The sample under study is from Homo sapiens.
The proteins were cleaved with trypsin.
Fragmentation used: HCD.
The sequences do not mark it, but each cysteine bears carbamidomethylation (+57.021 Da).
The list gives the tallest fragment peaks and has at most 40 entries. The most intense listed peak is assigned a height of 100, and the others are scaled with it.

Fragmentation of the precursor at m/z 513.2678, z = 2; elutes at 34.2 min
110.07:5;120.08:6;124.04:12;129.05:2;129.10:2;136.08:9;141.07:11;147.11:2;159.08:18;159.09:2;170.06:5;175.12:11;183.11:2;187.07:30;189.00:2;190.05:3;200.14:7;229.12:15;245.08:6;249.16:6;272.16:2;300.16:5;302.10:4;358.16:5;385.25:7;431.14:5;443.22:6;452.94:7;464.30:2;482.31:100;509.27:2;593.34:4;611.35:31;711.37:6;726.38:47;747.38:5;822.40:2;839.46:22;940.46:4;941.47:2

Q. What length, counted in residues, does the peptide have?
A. 9 residues.

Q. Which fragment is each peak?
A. 175.12 -> y1 | 385.25 -> y3 | 482.31 -> y4 | 611.35 -> y5 | 726.38 -> y6 | 839.46 -> y7 | 187.07 -> b2 | 300.16 -> b3 | 464.30 -> y4-H2O | 593.34 -> y5-H2O | 159.08 -> a2 | 272.16 -> a3 | 229.12 -> internal ID | 245.08 -> internal DE | 358.16 -> internal EID

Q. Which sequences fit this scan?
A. GEIDEPPLR (confidence 99%)

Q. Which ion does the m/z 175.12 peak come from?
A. The signal at m/z 175.12 corresponds to y1, namely the last residue (R), charge 1+.

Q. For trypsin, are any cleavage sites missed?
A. Zero missed sites.

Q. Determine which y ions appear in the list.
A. y1, y3, y4, y5, y6 and y7.